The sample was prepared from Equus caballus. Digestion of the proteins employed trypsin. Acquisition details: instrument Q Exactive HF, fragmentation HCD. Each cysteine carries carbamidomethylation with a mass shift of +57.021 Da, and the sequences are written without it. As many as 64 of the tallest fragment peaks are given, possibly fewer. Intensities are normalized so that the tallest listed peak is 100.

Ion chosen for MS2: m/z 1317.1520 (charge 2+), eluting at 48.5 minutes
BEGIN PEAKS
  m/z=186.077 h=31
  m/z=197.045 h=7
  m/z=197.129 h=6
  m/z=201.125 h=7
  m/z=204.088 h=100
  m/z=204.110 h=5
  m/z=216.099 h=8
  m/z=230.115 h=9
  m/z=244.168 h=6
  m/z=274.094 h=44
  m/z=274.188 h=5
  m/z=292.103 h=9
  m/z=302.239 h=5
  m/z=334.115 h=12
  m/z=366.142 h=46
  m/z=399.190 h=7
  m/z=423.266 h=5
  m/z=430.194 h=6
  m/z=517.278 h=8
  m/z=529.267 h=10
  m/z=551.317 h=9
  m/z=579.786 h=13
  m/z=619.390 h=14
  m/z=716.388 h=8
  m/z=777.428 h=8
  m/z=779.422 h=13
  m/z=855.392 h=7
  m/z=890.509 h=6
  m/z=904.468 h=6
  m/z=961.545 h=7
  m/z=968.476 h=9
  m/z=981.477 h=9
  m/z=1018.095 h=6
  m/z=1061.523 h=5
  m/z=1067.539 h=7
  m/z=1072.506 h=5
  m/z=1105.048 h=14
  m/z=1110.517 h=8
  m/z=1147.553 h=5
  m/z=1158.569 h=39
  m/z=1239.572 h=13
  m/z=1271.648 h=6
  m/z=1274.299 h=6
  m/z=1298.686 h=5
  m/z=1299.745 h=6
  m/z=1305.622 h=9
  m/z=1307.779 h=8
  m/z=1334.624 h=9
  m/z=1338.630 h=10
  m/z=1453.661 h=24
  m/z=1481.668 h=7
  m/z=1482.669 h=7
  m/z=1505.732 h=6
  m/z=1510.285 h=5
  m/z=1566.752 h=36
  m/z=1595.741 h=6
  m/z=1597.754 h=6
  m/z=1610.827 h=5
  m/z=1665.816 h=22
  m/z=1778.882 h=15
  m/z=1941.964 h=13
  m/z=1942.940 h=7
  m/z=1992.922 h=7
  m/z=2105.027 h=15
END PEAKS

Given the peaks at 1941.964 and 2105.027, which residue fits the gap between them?
A gap of 163.063 fits tyrosine (Y), residue mass 163.063.

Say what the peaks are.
{"423.266": "y3 +LYK", "619.390": "y5 +PV", "779.422": "y6 +C", "981.477": "y8 +SD", "1110.517": "y9 +E", "1239.572": "y10 +E", "1338.630": "y11 +V", "1453.661": "y12 +D", "1566.752": "y13 +L", "1665.816": "y14 +V", "1778.882": "y15 +L", "1941.964": "y16 +Y", "2105.027": "y17 +Y", "430.194": "b5", "529.267": "b6 +V", "855.392": "b8 +YY", "968.476": "b9 +L", "1067.539": "b10 +V", "1505.732": "b14-18", "230.115": "int SAA"}

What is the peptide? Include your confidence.
AESAAVYYLVLDVEESDCPVLYK
Certainty: 99%
Alternatives: -